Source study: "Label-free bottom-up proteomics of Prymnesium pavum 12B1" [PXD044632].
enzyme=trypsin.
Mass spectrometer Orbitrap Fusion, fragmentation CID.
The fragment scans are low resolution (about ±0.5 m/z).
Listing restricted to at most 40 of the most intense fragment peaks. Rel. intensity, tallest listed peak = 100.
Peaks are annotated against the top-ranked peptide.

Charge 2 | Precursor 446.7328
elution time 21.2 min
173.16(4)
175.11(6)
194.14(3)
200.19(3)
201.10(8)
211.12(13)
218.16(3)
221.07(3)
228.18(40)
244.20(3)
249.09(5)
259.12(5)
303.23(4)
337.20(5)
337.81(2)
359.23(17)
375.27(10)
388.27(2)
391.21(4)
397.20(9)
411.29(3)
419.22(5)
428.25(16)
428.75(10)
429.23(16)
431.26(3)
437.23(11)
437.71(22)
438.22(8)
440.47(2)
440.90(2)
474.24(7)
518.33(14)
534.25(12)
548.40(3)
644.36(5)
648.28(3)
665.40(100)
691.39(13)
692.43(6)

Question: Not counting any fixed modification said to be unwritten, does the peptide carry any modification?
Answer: No, none to report.

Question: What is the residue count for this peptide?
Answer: 7 residues in total.

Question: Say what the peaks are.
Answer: 175.11 is y1 | 303.23 is y2 | 431.26 is y3 | 518.33 is y4 | 665.40 is y5 | 397.20 is y6²⁺ | 228.18 is b2 | 375.27 is b3 | 648.28 is y5-NH3 | 211.12 is b2-NH3 | 200.19 is a2 | 437.71 is prec-H2O²⁺

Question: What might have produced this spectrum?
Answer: VQFSQQR
Estimated confidence: 99%

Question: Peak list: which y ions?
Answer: y1, y2, y3, y4, y5 and y6.